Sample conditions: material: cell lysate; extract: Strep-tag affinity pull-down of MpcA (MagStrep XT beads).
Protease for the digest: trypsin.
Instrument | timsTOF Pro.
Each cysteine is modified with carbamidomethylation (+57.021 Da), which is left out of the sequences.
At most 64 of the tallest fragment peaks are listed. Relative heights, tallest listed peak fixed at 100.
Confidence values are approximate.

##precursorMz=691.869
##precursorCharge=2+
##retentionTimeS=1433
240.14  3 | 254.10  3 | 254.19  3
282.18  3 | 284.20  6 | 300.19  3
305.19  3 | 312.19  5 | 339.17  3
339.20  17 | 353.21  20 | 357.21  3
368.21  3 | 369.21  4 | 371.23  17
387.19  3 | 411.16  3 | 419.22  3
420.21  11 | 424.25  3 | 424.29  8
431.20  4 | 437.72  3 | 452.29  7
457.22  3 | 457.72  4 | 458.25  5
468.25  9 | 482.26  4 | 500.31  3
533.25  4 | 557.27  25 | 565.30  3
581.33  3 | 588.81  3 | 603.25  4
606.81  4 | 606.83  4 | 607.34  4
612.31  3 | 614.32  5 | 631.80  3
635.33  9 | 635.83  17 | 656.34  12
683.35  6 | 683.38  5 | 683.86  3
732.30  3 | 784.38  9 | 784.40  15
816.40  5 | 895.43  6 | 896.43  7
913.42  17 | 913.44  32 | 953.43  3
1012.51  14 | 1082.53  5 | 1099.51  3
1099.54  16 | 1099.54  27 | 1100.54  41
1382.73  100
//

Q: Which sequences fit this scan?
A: LGLSVEQVHDASK (0.99)

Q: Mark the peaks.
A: 282.18: int LSV-H2O | 284.20: b(3) | 300.19: int LSV | 305.19: y(3) | 353.21: b(4)-H2O | 371.23: b(4) | 411.16: int HDAS | 420.21: y(4) | 452.29: b(5)-H2O | 457.22: y(8)(2+) | 482.26: b(9)(2+) | 557.27: y(5) | 581.33: b(6)-H2O | 606.81: y(11)(2+) | 635.33: y(12)(2+) | 656.34: y(6) | 683.35: p-NH3(2+) | 784.40: y(7) | 895.43: y(8)-H2O | 913.44: y(8) | 1012.51: y(9) | 1099.54: y(10) | 1382.73: p